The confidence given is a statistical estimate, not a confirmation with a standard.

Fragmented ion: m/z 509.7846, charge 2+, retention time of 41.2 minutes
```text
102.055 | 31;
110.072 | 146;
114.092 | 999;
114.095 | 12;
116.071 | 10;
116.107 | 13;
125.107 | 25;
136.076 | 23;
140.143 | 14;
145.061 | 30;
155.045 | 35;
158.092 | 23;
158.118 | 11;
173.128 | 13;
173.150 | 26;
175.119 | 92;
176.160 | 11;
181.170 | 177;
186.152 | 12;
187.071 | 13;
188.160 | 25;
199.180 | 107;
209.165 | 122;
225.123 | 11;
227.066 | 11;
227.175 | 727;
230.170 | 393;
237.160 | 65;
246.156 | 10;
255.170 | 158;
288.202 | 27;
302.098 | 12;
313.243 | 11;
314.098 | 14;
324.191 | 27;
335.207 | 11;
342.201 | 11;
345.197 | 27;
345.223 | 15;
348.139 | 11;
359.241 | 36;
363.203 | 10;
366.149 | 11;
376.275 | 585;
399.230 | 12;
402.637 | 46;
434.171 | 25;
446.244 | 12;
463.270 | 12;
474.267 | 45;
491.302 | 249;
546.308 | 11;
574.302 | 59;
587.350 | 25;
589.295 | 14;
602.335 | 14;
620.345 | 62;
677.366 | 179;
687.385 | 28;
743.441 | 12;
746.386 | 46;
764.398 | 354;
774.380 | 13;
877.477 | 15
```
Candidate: (ac)-VLSGEDK(tmt), confident
Calculated mass: 1017.5545 Da
Error: +0.1 ppm
Order taken from the database: none
Peak identities:
```text
102.055 | 31 "imm. E";
110.072 | 146 "?";
114.092 | 999 "a1";
114.095 | 12 "?";
116.071 | 10 "?";
116.107 | 13 "?";
125.107 | 25 "?";
136.076 | 23 "?";
140.143 | 14 "?";
145.061 | 30 "internal SG";
155.045 | 35 "?";
158.092 | 23 "?";
158.118 | 11 "?";
173.128 | 13 "?";
173.150 | 26 "?";
175.119 | 92 "?";
176.160 | 11 "?";
181.170 | 177 "?";
186.152 | 12 "?";
187.071 | 13 "internal GE";
188.160 | 25 "?";
199.180 | 107 "?";
209.165 | 122 "?";
225.123 | 11 "?";
227.066 | 11 "?";
227.175 | 727 "a2";
230.170 | 393 "cleaved tag";
237.160 | 65 "b2-H2O";
246.156 | 10 "?";
255.170 | 158 "b2";
288.202 | 27 "?";
302.098 | 12 "internal GED";
313.243 | 11 "?";
314.098 | 14 "?";
324.191 | 27 "b3-H2O";
335.207 | 11 "?";
342.201 | 11 "b3";
345.197 | 27 "?";
345.223 | 15 "?";
348.139 | 11 "?";
359.241 | 36 "?";
363.203 | 10 "?";
366.149 | 11 "?";
376.275 | 585 "y1";
399.230 | 12 "?";
402.637 | 46 "?";
434.171 | 25 "?";
446.244 | 12 "?";
463.270 | 12 "?";
474.267 | 45 "?";
491.302 | 249 "y2";
546.308 | 11 "?";
574.302 | 59 "?";
587.350 | 25 "?";
589.295 | 14 "?";
602.335 | 14 "y3-H2O";
620.345 | 62 "y3";
677.366 | 179 "y4";
687.385 | 28 "?";
743.441 | 12 "?";
746.386 | 46 "y5-H2O";
764.398 | 354 "y5";
774.380 | 13 "?";
877.477 | 15 "y6"
```

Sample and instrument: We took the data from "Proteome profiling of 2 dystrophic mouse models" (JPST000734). The sample analysed here came from Mus musculus. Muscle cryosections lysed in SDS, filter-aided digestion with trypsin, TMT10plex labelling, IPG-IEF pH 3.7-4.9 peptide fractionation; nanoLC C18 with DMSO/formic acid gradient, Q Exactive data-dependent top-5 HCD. Conditions of this sample: strain: C57BL/6 background; material: tibialis anterior muscle; health: mixed: healthy and Duchenne muscular dystrophy models; time: 16 weeks of age; multiplexed genotypes: wild type, mdx, mdx52 (3 mice each); fraction: IEF fraction 09. Digestion enzyme: trypsin. Peptides were fragmented with HCD and the spectra were recorded on Q Exactive.